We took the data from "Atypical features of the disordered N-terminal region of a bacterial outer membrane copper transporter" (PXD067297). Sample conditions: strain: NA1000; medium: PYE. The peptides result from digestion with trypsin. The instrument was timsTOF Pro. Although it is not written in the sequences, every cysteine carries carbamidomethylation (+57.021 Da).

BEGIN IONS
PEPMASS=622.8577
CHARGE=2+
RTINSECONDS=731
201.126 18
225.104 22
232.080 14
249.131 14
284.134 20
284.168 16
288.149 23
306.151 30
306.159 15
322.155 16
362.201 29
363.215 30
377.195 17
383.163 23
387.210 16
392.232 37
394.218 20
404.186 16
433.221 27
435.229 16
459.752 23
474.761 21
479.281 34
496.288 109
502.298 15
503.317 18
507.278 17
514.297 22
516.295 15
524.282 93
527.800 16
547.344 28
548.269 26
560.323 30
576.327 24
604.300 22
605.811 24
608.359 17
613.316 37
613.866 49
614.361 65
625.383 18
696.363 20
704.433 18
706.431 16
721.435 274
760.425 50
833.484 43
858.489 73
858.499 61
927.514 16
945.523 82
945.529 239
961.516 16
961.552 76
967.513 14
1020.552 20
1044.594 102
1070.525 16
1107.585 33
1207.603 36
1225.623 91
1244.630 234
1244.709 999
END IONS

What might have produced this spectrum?
TVVSHPLVQHK
Reliability: very high
Competing matches: none in contention

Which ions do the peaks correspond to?
201.126	b2
284.168	y2
394.218	y3-H2O
496.288	a5
514.297	y9-NH3²⁺
524.282	b5
613.866	precursor-H2O²⁺
721.435	y6
833.484	b8
858.499	y7
927.514	y8-H2O
945.529	y8
961.552	b9
1044.594	y9
1244.709	precursor

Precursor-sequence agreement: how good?
The computed m/z is 622.8591; the error is therefore -2.3 ppm.

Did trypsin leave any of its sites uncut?
No, none.

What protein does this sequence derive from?
Uracil phosphoribosyltransferase (upp, B8GYP3), residues 5 to 15.

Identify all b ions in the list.
b2, b5, b8 and b9.